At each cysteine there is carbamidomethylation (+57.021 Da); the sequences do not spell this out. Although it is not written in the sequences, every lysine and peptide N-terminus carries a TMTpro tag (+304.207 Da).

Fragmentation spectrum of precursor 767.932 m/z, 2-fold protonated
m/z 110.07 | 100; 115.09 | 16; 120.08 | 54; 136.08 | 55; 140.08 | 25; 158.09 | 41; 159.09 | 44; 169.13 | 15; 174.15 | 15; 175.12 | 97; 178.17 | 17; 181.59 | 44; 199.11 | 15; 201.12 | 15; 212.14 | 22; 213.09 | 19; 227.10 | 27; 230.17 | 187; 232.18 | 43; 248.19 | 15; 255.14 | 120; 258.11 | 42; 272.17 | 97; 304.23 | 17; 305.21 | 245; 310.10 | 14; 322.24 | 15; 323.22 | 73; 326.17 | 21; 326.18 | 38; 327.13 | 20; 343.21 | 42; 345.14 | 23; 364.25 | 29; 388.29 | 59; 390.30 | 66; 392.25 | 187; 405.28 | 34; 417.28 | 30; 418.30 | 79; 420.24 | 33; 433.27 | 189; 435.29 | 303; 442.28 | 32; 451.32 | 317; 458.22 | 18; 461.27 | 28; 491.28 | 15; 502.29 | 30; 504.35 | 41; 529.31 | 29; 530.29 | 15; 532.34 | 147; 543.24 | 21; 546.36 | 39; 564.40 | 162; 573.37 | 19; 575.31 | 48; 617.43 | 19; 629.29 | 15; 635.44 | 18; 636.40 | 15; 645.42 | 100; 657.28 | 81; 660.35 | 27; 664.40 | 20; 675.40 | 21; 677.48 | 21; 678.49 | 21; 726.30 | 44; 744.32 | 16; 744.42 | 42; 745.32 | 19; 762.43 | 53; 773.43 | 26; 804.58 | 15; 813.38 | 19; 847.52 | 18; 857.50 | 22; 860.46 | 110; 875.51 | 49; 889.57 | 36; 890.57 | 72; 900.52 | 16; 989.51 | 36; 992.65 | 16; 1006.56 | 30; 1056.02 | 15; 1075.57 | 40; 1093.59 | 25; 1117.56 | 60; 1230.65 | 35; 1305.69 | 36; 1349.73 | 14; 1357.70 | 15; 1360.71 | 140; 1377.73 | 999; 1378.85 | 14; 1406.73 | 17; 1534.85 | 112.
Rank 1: LQESLMSVAPR
Confidence in the match: 0.99
Close rivals: none close
PTMs: only the fixed ones
Calculated mass: 1533.8510 Da
Bond coverage: 10 of 10
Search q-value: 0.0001
Taxon: Mus musculus
Labelled peaks: 175.12 y1, 272.17 y2, 343.21 y3, 442.28 y4, 529.31 y5, 660.35 y6, 773.43 y7, 860.46 y8, 989.51 y9, 1117.56 y10, 418.30 b1, 546.36 b2, 675.40 b3, 762.43 b4, 875.51 b5, 1006.56 b6, 1093.59 b7, 158.09 y1-NH3, 255.14 y2-NH3, 326.18 y3-NH3, 744.42 b4-H2O, 857.50 b5-H2O, 1075.57 b7-H2O, 390.30 a1, 847.52 a5, 1534.85 precursor, 305.21 intact tag

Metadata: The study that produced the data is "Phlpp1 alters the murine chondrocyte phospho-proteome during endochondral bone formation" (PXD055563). The biological source of the sample is Mus musculus. Sample conditions: material: chondrocytes; extract: total protein (unenriched); fraction: 10. Digestion protease: trypsin. MS/MS acquired on Orbitrap Fusion Lumos.